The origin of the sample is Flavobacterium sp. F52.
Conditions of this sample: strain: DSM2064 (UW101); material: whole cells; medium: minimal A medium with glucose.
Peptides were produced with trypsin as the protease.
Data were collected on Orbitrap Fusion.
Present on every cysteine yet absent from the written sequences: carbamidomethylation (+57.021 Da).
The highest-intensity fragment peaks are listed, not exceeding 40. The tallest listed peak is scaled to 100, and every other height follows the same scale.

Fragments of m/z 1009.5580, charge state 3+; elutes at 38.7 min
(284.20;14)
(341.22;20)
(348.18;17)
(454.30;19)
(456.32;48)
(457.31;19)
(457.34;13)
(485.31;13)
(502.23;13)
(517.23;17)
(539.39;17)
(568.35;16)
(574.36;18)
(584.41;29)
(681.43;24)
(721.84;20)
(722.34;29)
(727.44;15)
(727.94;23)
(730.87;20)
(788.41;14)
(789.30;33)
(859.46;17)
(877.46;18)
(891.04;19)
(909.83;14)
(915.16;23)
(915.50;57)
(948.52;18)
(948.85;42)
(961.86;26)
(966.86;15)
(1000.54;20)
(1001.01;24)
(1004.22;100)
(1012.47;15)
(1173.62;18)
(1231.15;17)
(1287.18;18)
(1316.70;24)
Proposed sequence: IAVLGLNPHCGDGGVIGKEDDLVLKPVLK - high, 90%
Modifications: only the fixed ones | Error: -3.7 ppm | Explained intensity: 36% | Precursor neutral mass: 3025.652 Da | Residues the ladder does not order: I1-V3, L4-G5, L6-N7, P8-V15, G17-L24, P26-K29
Explained peaks: y4+ = 456.32, y5+ = 584.41, y13++ = 727.44, y22++ = 1173.62, y24++ = 1287.18, y26+++ = 915.16, b3+ = 284.20, b5+ = 454.30, b7+ = 681.43, b15++ = 730.87, b15-NH3++ = 722.34, y13++ M+1 = 727.94, y26+++ M+1 = 915.50